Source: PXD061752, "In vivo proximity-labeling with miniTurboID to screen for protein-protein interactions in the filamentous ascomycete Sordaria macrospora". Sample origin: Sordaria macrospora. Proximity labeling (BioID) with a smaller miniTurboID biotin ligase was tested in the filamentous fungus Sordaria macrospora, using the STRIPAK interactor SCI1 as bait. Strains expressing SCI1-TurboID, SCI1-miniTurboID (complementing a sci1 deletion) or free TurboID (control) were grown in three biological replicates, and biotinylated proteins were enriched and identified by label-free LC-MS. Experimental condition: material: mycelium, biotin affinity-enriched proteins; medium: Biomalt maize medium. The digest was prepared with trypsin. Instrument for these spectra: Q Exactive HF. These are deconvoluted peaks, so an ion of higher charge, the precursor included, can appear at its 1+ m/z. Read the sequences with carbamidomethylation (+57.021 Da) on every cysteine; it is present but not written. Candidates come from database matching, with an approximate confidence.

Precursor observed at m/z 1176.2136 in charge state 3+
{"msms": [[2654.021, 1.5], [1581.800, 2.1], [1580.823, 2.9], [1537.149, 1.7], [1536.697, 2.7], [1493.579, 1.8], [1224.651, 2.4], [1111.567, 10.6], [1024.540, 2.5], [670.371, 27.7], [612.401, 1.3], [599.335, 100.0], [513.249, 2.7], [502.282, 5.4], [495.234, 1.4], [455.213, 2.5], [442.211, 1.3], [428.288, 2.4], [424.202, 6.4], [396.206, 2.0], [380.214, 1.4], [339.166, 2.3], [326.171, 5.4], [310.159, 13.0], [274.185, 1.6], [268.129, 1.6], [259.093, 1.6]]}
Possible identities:
- SGETPDWSASMQSQPVEEPTSALSK[Biotin]APPMVR (0.40)
- none of these (0.60)
Observed mass: 3525.619 Da
Fragment assignments: 274.185 = y2 | 502.282 = y4 | 599.335 = y5 | 670.371 = y6 | 1024.540 = y7 | 1111.567 = y8 | 1224.651 = y9 | 1580.823 = y13 | 259.093 = EE internal | 326.171 = PVE internal | 424.202 = SK[Biotin]-H2O internal | 442.211 = SK[Biotin] internal | 455.213 = PVEE internal | 495.234 = SK[Biotin]A-H2O internal | 513.249 = SK[Biotin]A internal